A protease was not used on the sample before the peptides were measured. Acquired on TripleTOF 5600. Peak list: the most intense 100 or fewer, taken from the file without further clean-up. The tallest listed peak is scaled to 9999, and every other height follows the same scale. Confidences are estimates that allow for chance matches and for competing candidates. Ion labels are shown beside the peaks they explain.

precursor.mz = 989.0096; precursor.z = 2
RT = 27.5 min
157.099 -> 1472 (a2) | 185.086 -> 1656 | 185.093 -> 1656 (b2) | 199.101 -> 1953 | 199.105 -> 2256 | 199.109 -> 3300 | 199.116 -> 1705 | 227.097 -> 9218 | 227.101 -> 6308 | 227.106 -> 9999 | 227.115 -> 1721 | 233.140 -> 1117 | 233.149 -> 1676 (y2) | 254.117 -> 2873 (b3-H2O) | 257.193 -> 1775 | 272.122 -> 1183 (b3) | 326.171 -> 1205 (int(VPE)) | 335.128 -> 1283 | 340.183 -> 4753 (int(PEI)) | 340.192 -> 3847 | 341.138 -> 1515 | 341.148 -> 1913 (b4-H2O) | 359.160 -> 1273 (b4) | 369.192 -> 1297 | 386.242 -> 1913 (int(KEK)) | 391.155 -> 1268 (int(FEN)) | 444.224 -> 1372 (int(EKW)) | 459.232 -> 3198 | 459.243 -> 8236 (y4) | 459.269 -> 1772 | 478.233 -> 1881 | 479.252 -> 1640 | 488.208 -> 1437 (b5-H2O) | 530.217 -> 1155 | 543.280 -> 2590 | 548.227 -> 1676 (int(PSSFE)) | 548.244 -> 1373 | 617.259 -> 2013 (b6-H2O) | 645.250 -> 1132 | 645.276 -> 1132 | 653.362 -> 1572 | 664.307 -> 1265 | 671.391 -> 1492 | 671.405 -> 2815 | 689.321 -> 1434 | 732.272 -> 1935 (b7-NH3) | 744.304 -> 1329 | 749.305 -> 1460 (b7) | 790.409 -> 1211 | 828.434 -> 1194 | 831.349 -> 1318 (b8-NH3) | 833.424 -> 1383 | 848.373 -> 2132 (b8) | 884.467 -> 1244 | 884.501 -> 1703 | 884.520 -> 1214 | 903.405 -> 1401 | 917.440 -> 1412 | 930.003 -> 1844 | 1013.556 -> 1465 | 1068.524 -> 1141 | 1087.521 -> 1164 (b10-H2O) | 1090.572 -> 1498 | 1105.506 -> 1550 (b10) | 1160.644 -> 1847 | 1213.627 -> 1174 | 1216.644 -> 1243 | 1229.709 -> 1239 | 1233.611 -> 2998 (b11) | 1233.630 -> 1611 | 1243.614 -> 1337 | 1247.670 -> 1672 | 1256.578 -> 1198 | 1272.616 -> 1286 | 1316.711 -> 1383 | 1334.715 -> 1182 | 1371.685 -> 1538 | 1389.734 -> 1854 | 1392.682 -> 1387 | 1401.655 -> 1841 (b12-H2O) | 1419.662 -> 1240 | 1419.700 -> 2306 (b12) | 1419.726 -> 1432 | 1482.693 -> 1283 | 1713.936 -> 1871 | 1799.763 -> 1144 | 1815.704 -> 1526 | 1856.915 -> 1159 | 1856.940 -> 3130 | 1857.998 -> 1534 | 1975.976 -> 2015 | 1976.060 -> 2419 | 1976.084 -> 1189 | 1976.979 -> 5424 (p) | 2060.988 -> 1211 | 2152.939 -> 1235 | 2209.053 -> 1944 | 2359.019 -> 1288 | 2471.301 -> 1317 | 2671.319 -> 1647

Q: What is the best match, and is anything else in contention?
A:
* SPSSFENVKEKWVPEIT - 0.99